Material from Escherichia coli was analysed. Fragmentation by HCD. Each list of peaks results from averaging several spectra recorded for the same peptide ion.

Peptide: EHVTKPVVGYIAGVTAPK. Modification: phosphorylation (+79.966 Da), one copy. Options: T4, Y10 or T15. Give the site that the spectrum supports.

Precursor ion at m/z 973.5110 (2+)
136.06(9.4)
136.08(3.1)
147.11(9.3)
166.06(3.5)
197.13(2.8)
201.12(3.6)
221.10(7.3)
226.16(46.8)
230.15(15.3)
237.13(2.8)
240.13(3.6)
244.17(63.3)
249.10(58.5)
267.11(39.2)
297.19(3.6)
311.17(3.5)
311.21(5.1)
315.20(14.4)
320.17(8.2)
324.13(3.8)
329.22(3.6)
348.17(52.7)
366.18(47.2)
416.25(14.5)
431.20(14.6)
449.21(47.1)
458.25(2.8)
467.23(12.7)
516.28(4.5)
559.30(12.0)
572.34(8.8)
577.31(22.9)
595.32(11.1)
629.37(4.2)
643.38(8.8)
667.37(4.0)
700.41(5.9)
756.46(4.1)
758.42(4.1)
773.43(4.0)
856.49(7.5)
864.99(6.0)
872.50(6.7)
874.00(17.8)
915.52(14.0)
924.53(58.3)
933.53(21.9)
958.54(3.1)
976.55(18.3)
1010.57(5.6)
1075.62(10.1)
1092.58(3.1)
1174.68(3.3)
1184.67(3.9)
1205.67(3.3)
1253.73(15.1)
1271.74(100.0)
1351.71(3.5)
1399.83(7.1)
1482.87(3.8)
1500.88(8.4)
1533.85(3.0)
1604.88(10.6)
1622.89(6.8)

T4 fits y10 at 976.55, y11 at 1075.62 and y13 at 1271.74; the alternative, Y10, fails to. Localization to T4 is in line with y4 at 416.25, y10 at 976.55 and y13 at 1271.74; localization to T15 is not. The modification lies on T4, hence EHVT[Phospho]KPVVGYIAGVTAPK.

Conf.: high
Ion assignments:
imm(Y)	136.08
y1	147.11
PV internal	197.13
VT internal	201.12
y2-H2O	226.16
HV internal	237.13
y2	244.17
b2-H2O	249.10
b2	267.11
y3-H2O	297.19
y3	315.20
b3-H2O	348.17
b3	366.18
y4	416.25
b4-H3PO4	449.21
PVVGY internal	516.28
y6	572.34
b5-H3PO4	577.31
PVVGYI internal	629.37
y7	643.38
b13-H3PO4 2+	667.37
y8	756.46
b7-H3PO4	773.43
b8-H3PO4	872.50
precursor-H3PO4 2+	924.53
y10-H2O	958.54
y10	976.55
y11	1075.62
b10-H3PO4	1092.58
y12	1174.68
b11-H3PO4	1205.67
y13-H2O	1253.73
y13	1271.74
y14	1399.83
y15-H3PO4	1482.87
b15-H3PO4	1533.85
b16-H3PO4	1604.88